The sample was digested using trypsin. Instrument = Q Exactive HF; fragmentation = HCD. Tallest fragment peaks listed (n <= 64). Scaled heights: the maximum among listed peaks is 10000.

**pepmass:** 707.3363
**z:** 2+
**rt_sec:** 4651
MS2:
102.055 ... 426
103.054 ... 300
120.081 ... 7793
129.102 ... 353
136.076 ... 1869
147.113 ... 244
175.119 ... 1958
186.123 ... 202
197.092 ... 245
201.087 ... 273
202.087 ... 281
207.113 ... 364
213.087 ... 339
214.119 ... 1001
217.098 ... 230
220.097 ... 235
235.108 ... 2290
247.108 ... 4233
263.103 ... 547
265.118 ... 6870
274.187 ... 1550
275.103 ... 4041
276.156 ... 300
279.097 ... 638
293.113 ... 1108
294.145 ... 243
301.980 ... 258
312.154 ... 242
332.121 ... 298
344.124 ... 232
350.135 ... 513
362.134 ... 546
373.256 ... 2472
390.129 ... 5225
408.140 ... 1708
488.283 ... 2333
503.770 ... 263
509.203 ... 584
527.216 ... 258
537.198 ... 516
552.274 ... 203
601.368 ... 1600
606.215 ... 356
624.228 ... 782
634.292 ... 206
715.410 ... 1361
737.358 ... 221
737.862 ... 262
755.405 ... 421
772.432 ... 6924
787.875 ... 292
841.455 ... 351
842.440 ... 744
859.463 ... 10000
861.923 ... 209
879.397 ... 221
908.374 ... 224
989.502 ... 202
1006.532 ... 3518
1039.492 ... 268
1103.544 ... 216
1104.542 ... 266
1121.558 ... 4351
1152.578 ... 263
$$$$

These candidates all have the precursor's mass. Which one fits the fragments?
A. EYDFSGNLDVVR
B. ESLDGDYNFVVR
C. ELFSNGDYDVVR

EYDFSGNLDVVR, option A. The b and y ions that match come to 13 for A, 3 for B and 4 for C.

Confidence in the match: high
Assigned peaks:
102.055 → a1
120.081 → F immonium
136.076 → Y immonium
175.119 → y1
207.113 → FS-CO internal
217.098 → FS-H2O internal
235.108 → FS internal
263.103 → DF internal
265.118 → a2
274.187 → y2
275.103 → b2-H2O
279.097 → YD internal
293.113 → b2
332.121 → DFS-H2O internal
350.135 → DFS internal
373.256 → y3
390.129 → b3-H2O
408.140 → b3
488.283 → y4
503.770 → y9++
537.198 → b4-H2O
552.274 → y10-H2O++
601.368 → y5
624.228 → b5-H2O
715.410 → y6
755.405 → y7-NH3
772.432 → y7
841.455 → y8-H2O
842.440 → y8-NH3
859.463 → y8
908.374 → b8-H2O
989.502 → y9-NH3
1006.532 → y9
1103.544 → y10-H2O
1104.542 → y10-NH3
1121.558 → y10